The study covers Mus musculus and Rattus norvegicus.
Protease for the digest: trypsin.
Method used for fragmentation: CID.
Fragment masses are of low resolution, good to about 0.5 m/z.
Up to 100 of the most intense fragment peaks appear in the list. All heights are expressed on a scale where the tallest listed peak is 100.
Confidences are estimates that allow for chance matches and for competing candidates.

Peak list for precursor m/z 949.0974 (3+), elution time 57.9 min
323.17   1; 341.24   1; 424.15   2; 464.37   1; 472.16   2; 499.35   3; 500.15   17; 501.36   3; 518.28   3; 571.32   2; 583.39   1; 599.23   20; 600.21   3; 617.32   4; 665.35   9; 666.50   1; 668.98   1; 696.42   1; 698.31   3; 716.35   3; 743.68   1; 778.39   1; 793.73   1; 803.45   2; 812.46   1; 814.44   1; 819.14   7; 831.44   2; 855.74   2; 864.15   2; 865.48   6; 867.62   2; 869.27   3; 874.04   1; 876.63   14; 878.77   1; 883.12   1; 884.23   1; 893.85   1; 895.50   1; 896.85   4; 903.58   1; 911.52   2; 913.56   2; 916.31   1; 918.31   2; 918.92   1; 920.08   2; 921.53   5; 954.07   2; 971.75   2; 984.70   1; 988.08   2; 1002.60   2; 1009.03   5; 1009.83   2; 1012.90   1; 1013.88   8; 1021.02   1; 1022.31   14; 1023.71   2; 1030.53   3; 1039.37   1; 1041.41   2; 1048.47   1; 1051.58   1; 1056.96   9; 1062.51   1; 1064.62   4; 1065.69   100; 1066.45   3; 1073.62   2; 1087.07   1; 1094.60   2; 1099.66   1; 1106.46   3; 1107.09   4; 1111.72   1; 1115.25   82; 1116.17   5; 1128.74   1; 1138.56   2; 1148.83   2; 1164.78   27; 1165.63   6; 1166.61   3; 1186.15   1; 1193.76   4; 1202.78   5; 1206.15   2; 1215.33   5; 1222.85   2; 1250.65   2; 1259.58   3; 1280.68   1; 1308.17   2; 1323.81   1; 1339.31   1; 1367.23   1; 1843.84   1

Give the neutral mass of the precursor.
From (m/z − 1.00728) × 3 we get 2844.270 Da.

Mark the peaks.
665.35 y5+; 865.48 y7+ +SL; 819.14 y13++; 876.63 y14++ +D; 1022.31 y16++ +QY; 1065.69 y17++ +S; 1115.25 y18++ +V; 1164.78 y19++ +V; 1215.33 y20++ +T; 518.28 b5+; 617.32 b6+ +V; 716.35 b7+ +V; 803.45 b8+ +S; 1094.60 b10+ +QY; 1843.84 b16+; 867.62 y14-H2O++; 1206.15 y20-H2O++; 500.15 b5-H2O+; 599.23 b6-H2O+; 698.31 b7-H2O+; 1056.96 y17-NH3++ or y17-H2O++; 666.50 y5+ 13C

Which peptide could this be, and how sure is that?
  [Gln->pyro-Glu]-QSSMTVVSQYDNLEDYHSLPQHQR: almost certain